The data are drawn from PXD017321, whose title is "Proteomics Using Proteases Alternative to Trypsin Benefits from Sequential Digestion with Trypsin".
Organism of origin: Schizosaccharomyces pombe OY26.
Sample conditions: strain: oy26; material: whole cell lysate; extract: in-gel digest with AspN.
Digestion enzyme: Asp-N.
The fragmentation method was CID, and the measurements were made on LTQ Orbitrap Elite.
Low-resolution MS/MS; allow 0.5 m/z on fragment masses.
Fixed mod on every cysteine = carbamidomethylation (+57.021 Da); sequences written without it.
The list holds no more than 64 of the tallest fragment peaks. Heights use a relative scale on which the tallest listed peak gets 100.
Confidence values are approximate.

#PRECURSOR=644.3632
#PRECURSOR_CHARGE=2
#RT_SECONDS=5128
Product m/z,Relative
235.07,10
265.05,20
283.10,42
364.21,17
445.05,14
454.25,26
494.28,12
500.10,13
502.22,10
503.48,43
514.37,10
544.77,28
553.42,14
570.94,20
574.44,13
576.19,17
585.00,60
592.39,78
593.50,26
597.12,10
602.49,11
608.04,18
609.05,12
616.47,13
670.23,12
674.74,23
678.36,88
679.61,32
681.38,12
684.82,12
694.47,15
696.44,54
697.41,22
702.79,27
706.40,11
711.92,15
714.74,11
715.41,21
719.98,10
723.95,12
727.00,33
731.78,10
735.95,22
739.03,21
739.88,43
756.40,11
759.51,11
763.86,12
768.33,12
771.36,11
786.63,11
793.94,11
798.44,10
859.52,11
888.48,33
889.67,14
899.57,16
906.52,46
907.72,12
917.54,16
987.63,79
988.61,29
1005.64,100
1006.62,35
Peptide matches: {"ELKPEVPIVYT": "99%"}
Modifications: none
Molecular formula: C61H98N12O18
Share of listed intensity explained: 42%
Cleavages seen: 5 of 10
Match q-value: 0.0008
Source protein: Probable phosphatase C1687.21 (SPAC1687.21, O94461)
Taxon: Schizosaccharomyces pombe
Neutral mass: 1286.712 Da
Specificity: one end was not made by the enzyme
Fragment ions:
| m/z | ion |
|---|---|
| 1005.64 | b9 |
| 987.63 | b9-H2O |
| 592.39 | y5 |
| 585.00 | b10++ |
| 696.44 | b6 |
| 906.52 | b8 |
| 503.48 | b9++ |
| 283.10 | y2 |
| 1006.62 | b9 isotope |
| 593.50 | y5 isotope |
| 697.41 | b6 isotope |
| 364.21 | y3-H2O |
| 899.57 | y8-H2O |
| 917.54 | y8 |
| 907.72 | b8 isotope |